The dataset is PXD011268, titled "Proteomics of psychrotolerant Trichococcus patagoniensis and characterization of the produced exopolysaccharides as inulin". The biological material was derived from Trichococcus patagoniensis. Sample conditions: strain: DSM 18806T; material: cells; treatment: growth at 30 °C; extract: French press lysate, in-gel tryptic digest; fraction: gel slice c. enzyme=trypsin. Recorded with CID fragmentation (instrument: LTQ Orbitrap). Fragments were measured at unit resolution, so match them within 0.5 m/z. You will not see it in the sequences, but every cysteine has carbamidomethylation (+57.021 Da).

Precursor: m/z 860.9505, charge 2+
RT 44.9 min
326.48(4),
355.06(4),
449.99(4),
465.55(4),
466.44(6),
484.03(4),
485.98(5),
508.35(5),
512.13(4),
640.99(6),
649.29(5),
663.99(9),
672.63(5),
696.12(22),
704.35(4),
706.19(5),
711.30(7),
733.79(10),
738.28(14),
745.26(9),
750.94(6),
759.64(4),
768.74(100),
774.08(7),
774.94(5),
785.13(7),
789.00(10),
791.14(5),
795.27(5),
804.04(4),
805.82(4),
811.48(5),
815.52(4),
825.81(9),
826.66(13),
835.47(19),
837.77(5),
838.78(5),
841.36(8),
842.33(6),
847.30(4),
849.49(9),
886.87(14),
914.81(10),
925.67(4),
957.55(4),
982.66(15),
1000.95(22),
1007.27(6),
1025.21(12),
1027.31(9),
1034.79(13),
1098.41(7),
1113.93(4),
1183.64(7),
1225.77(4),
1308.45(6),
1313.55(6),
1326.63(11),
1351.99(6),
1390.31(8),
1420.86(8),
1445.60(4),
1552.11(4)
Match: AIPITEADDVGTMFLK
Estimated probability: 0.99
Molecular formula: C77H125N17O25S; Theoretical neutral mass: 1719.8753 Da; Precursor error: +6.5 ppm; Explained intensity: 31%; Bond coverage: 4 of 15; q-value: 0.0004; Protein match: Methionyl-tRNA formyltransferase (fmt, A0A2T5IRG2); Precursor neutral mass: 1719.886 Da; Order not fixed by the main ion series: P3-I4, T5-D9, V10-K16
Peak assignments:
m/z 663.99: y12++
m/z 696.12: y6 or b7
m/z 768.74: y14++
m/z 795.27: y7
m/z 825.81: y15++
m/z 1025.21: y9 or b10
m/z 1308.45: y12-H2O
m/z 1326.63: y12